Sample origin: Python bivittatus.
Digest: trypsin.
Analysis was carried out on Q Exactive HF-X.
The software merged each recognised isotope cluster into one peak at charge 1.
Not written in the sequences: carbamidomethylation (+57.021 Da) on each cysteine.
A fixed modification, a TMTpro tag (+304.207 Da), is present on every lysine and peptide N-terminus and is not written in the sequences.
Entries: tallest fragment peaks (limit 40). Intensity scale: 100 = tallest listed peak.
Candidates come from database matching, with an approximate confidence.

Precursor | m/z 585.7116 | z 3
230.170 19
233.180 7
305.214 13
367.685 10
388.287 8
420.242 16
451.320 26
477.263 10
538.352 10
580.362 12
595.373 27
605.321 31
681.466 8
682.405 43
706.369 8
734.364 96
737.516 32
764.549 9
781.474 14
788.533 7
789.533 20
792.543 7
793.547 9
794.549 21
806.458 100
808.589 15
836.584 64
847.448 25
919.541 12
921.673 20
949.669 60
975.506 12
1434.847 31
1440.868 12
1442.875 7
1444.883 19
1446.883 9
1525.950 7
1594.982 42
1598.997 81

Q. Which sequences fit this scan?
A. KVIPEEK
Confidence: 98%
Alternative assignments: nothing close

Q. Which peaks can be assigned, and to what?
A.
451.320,y1
580.362,y2
806.458,y4
919.541,y5
737.516,b1
836.584,b2
949.669,b3
808.589,a2
921.673,a3
305.214,whole tag